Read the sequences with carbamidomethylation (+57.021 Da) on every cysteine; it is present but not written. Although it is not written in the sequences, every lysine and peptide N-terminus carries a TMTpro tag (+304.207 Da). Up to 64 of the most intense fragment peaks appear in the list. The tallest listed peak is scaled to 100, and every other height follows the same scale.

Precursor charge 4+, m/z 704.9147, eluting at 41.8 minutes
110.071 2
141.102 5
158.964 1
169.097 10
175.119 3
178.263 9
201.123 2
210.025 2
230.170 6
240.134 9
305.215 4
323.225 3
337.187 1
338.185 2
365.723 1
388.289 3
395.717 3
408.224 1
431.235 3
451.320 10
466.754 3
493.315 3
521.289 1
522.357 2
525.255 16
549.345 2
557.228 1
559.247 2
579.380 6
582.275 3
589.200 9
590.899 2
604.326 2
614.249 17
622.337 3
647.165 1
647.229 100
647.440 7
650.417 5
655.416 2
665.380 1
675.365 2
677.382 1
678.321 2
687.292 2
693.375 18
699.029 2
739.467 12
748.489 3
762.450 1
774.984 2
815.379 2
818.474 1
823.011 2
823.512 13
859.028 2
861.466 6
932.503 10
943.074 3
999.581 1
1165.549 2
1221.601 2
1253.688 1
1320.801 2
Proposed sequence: SETAPAAPAAPAPAEKTPVK - near certain, 99%
Modifications: only the fixed ones; Calculated monoisotopic mass: 2815.6265 Da; Bond coverage: 14 of 19; Taxon: Mus musculus
Ion assignments: 451.320 y1 | 647.440 y3 | 748.489 y4 | 590.899 y5²⁺ | 655.416 y6²⁺ | 739.467 y8²⁺ | 493.315 y8³⁺ | 774.984 y9²⁺ | 823.512 y10²⁺ | 549.345 y10³⁺ | 859.028 y11²⁺ | 943.074 y13²⁺ | 521.289 b2 | 622.337 b3 | 693.375 b4 | 861.466 b6 | 932.503 b7 | 604.326 b3-H2O | 675.365 b4-H2O | 665.380 a4 | 240.134 APA internal | 337.187 PAAP internal | 408.224 PAAPA internal | 305.215 tag ion

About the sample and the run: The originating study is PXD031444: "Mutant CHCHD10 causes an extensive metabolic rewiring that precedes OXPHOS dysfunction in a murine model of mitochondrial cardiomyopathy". The sample analysed here came from Mus musculus. Experimental condition: material: heart. Proteolysis was carried out with trypsin. Fragment spectra were generated by HCD and measured on Orbitrap Fusion Lumos.